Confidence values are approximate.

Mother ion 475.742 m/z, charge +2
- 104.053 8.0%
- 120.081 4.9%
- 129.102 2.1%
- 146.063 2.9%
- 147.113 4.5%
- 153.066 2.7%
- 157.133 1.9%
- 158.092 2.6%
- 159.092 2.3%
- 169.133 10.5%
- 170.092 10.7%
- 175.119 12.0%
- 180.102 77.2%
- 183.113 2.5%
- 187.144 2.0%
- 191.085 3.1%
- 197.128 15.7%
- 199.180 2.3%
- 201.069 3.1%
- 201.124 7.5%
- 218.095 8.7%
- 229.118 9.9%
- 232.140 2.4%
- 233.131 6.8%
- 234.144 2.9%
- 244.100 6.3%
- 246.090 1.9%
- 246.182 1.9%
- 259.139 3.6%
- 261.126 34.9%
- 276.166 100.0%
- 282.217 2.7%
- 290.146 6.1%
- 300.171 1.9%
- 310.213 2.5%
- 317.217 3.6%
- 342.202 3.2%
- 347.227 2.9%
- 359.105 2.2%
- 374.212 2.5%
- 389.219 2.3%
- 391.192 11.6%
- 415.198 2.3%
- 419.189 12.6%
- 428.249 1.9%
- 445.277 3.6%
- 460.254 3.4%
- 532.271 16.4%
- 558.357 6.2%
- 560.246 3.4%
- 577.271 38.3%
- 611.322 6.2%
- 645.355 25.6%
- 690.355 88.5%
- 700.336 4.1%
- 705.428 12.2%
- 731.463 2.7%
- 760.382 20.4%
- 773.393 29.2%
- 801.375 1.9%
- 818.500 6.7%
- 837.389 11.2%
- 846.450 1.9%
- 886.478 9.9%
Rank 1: LM[Oxidation]IWDTR
How sure: moderate
Not ruled out: IM[Oxidation]IWDTR, very weak
The I/L forms fit the peaks equally well.
Observed mass: 949.469 Da
Explained peaks for the first candidate:
175.119 → y1
276.166 → y2
391.192 → y3
577.271 → y4
690.355 → y5
837.389 → y6
261.126 → b2
374.212 → b3
158.092 → y1-NH3
259.139 → y2-NH3
560.246 → y4-NH3
773.393 → y6-CH4SO
197.128 → b2-CH4SO
310.213 → b3-CH4SO
233.131 → a2
300.171 → int IW
415.198 → int IWD
104.053 → imm. M
159.092 → imm. W

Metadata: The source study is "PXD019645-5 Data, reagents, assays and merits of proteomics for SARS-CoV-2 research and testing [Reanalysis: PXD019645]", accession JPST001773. Enzyme: trypsin. The data come from Orbitrap Fusion Lumos.